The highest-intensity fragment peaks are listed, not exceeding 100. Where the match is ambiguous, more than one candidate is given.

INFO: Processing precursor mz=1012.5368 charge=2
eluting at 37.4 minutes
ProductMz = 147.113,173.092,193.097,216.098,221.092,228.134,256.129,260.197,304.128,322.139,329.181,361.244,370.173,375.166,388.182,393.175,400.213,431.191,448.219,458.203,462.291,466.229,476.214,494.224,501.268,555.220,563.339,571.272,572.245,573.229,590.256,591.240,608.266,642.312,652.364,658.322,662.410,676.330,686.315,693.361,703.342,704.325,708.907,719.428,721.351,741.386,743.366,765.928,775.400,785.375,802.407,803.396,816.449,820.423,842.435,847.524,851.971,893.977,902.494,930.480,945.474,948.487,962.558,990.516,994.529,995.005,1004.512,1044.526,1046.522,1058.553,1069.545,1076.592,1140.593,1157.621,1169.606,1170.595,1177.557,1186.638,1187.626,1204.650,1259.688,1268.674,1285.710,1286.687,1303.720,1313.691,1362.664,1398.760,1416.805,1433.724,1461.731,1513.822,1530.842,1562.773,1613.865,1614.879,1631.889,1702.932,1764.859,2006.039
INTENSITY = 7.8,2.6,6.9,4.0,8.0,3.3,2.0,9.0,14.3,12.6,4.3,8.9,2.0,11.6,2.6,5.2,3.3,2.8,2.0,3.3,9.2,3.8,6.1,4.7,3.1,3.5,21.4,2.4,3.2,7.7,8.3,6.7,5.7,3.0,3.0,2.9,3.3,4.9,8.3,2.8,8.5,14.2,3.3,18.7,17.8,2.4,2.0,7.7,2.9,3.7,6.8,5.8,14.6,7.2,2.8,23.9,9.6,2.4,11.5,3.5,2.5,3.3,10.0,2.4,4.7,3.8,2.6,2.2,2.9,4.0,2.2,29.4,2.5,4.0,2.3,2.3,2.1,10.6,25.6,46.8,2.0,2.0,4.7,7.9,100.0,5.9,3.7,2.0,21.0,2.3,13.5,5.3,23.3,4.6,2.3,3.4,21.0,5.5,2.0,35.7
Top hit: GYTATNIVQNDKGVTTTLK
Est. probability: 99%
Monoisotopic mass: 2023.0586 Da
Mass error: +0.2 ppm
Explained intensity: 80%
Bond coverage: 17 of 18
Source protein: FAD-binding domain-containing protein (SMACR_02762, A0A8S8ZFP4)
Species: Sordaria macrospora
Observed mass: 2023.059 Da
Labelled peaks:
y(12): 1303.720
y(11): 1204.650
y(10): 1076.592
y(11)-NH3: 1187.626
y(8): 847.524
y(14): 1530.842
y(5): 563.339
y(13): 1416.805
y(15): 1631.889
y(7): 719.428
b(7): 721.351
y(15) 2+: 816.449
b(3)-H2O: 304.128
b(7)-NH3: 704.325
b(14): 1461.731
b(3): 322.139
b(4)-H2O: 375.166
y(17) 2+: 902.494
y(11)-H2O: 1186.638
y(9): 962.558
y(16) 2+: 851.971
y(4): 462.291
y(2): 260.197
y(3): 361.244
b(7)-H2O: 703.342
b(6)-H2O: 590.256
b(2): 221.092
y(12)-NH3: 1286.687
y(1): 147.113
y(14) 2+: 765.928
b(8): 820.423
a(2): 193.097
b(8)-H2O: 802.407
b(6)-NH3: 591.240
b(5)-H2O: 476.214
b(8)-NH3: 803.396
b(6): 608.266
y(16): 1702.932
y(14)-NH3: 1513.822
b(4): 393.175
y(12)-H2O: 1285.710
b(5): 494.224
b(15): 1562.773
int TNI: 329.181
int TN: 216.098
a(5): 466.229
b(13): 1362.664
y(15)-NH3: 1614.879
y(13) 2+: 708.907
y(6): 662.410
int NI: 228.134
y(12) 2+: 652.364
int TATN: 388.182
int TA: 173.092
y(17)-NH3 2+: 893.977
b(11): 1177.557
b(17): 1764.859

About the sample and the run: The sample derives from Sordaria macrospora. Experimental condition: strain: R19027 (wild type); genotype: wild type; genome: PRJNA391581; material: mycelium; time: 7 days; medium: BMM liquid medium; method: trypsin digestion, pH 8. Peptides were generated by digestion with trypsin.